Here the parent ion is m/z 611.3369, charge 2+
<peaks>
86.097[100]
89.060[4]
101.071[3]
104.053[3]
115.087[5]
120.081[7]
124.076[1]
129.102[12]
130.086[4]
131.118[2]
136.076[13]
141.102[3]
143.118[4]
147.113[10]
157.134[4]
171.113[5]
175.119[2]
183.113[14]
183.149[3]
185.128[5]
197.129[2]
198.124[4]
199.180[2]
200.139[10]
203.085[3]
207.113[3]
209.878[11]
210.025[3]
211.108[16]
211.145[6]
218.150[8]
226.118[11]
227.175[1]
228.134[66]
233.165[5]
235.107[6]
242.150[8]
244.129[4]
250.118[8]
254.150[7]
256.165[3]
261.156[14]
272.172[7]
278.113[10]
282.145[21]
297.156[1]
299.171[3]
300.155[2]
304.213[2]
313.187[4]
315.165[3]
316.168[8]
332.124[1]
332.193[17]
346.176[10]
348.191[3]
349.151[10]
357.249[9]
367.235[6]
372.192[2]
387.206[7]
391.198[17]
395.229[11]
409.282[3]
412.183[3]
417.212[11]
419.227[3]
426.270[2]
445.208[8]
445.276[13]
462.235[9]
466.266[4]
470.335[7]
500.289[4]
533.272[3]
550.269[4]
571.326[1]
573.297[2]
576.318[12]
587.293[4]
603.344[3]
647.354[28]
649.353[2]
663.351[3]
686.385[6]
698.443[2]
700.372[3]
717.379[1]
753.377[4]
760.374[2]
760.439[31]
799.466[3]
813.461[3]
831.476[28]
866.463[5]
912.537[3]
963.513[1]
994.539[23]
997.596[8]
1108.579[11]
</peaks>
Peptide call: INYALAMLANK (near certain)
PTMs: none | Chemical formula: C55H92N14O15S | Theoretical neutral mass: 1220.6587 Da | Error: +0.4 ppm | Bonds covered: 10 of 10 | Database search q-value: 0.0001 | Source protein: Sll1979 protein (sll1979, P73921) | Stretches of unproven order: none
Marked peaks:
147.113 y1
261.156 y2
332.193 y3
445.276 y4
576.318 y5
647.354 y6
760.439 y7
831.476 y8
994.539 y9
1108.579 y10
228.134 b2
391.198 b3
462.235 b4
129.102 y1-H2O
130.086 y1-NH3
244.129 y2-NH3
315.165 y3-NH3
211.108 b2-NH3
445.208 b4-NH3
760.374 b7-NH3
200.139 a2
157.134 int AL-CO
185.128 int AL
203.085 int AM
207.113 int YA-CO
235.107 int YA
250.118 int NY-CO
256.165 int ALA
278.113 int NY
299.171 int LAN
316.168 int LAM
348.191 int YAL
349.151 int NYA
387.206 int ALAM
419.227 int YALA
86.097 Imm-L/I
104.053 Imm-M
136.076 Imm-Y

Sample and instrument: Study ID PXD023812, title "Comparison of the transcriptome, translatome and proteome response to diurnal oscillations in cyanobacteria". The analysed material came from Synechocystis sp. PCC 6803 substr. GT-I. Experimental condition: strain: PCC 6803 substrain GT-I; material: cells; medium: BG-11; setting: turbidostat photobioreactor, artificial day-night light regime, 7% CO2. Protein cleavage by trypsin. MS2 spectra: HCD, acquired on Q Exactive HF.